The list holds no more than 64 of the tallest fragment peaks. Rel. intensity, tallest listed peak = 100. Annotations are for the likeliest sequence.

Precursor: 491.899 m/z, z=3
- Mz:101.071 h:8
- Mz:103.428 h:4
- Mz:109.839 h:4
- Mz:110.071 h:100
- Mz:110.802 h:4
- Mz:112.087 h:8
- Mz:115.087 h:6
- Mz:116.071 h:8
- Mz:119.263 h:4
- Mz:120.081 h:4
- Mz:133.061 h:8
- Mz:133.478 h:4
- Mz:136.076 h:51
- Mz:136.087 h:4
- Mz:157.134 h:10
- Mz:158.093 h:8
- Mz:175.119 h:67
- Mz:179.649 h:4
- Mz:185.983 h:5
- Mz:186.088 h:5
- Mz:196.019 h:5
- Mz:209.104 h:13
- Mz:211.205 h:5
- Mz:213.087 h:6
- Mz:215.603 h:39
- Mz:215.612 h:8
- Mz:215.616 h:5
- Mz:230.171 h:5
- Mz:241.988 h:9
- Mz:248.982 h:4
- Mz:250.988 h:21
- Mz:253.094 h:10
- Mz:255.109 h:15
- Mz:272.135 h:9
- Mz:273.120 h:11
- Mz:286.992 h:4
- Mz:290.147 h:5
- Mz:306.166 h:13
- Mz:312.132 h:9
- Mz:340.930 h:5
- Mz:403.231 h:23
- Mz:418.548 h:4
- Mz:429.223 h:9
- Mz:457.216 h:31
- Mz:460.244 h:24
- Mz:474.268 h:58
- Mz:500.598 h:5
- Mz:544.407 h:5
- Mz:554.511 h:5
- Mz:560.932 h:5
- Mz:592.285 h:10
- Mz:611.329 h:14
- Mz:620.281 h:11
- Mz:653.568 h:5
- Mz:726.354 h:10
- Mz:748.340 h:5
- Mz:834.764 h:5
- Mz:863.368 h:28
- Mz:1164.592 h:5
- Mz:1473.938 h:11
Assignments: 175.119 y1+ | 290.147 y2+ | 403.231 y3+ | 474.268 y4+ | 611.329 y5+ | 306.166 y5++ | 726.354 y6+ | 272.135 b2+ | 457.216 b4+ | 620.281 b5+ | 748.340 b6+ | 863.368 b7+ | 158.093 y1-NH3+ | 273.120 y2-NH3+ | 255.109 b2-NH3+ | 312.132 b3-NH3+ | 429.223 a4+ | 592.285 a5+ | 186.088 internal GQ | 209.104 internal HA | 253.094 internal DH | 101.071 Q immonium | 110.071 H immonium | 112.087 R-NH3 immonium | 136.076 Y immonium
Call: DRGQYQDHAIDR
Probability: 99%
Also possible: none found
Chemical formula: C60H92N22O22 | Monoisotopic mass: 1472.6757 Da | Matched intensity: 67% | Backbone bonds with an ion: 9 of 11 | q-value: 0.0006 | Species: Homo sapiens | Order not shown by the fragments: D1-R2, G3-Q4

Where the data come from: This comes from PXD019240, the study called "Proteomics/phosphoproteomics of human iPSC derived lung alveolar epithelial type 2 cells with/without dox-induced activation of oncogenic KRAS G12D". Biological source: Homo sapiens. The sample: strain: iPSC line with NKX2-1 GFP and SFTPC tdTomato reporters; material: iPSC-derived alveolar epithelial type 2 cells; genotype: doxycycline-inducible KRAS G12D in AAVS1; extract: whole proteome; tmt mix: doxycycline vs vehicle. The digest was prepared with trypsin. MS/MS acquired on Q Exactive HF-X. Fragment peaks have been charge-reduced to 1+ wherever their charge could be determined.